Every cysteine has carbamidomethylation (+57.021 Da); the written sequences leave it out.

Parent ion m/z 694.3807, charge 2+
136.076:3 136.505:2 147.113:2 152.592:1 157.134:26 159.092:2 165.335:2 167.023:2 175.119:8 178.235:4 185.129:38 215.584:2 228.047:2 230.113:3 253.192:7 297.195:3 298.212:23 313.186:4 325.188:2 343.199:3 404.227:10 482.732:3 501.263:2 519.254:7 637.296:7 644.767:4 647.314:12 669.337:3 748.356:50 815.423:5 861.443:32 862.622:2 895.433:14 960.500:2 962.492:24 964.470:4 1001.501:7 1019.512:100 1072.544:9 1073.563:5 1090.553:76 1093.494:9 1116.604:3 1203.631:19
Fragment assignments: [(175.119, "y1"), (404.227, "y3"), (519.254, "y4"), (647.314, "y5"), (748.356, "y6"), (861.443, "y7"), (962.492, "y8"), (1019.512, "y9"), (1090.553, "y10"), (1203.631, "y11"), (185.129, "b2"), (298.212, "b3"), (1001.501, "y9-H2O"), (1072.544, "y10-H2O"), (157.134, "a2"), (230.113, "internal TQ"), (325.188, "internal LTQ-H2O"), (343.199, "internal LTQ")]
Possible identities:
#1 ALLAGTLTQDQTR - secure
Modified residues: none
Chemical formula: C58H102N18O21
Mass error: +0.1 ppm
Intensity explained: 82%
Backbone bonds with an ion: 10 of 12
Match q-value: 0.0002
Precursor neutral mass: 1386.747 Da

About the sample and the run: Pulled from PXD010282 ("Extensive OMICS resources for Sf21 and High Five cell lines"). The study covers Spodoptera frugiperda and Trichoplusia ni. Peptides were generated by digestion with trypsin. The peak lists were processed by MaxQuant, which moves fragments of known charge to their 1+ m/z.